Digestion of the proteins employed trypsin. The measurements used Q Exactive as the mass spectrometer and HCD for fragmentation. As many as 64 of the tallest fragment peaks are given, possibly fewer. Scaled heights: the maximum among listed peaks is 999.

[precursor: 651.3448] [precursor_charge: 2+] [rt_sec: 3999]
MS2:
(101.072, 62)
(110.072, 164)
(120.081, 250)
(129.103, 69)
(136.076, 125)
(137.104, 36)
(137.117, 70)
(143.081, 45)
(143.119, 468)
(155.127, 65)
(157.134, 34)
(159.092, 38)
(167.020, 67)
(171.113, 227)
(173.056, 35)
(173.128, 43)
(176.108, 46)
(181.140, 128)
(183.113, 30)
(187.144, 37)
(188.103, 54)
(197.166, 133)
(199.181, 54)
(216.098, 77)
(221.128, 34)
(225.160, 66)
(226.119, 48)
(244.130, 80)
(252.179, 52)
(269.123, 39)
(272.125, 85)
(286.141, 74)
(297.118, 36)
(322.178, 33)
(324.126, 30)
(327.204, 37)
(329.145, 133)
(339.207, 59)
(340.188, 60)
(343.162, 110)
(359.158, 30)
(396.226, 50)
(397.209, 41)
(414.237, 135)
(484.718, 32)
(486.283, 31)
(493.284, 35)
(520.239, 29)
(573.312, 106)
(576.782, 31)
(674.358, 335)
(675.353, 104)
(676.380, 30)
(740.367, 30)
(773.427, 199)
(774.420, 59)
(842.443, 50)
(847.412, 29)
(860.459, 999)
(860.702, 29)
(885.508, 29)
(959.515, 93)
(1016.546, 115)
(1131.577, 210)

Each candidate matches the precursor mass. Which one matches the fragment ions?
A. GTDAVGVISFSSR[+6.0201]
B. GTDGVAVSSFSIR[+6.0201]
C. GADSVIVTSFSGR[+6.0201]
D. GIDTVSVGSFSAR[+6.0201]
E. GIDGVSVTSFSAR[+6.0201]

E
Matches among the b and y ions: 1 for A, 2 for B, 2 for C, 9 for D and 13 for E.

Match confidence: 99%
Marked peaks:
mz,ion
120.081,imm. F
143.119,a2+
171.113,b2+
173.056,DG internal
181.140,y1+
226.119,GVS-H2O internal
244.130,GVS internal
252.179,y2+
272.125,DGV internal
286.141,b3+
322.178,y3-NH3+
339.207,y3+
343.162,b4+
359.158,DGVS internal
486.283,y4+
573.312,y5+
674.358,y6+
773.427,y7+
842.443,y8-H2O+
860.459,y8+
1016.546,y10+
1131.577,y11+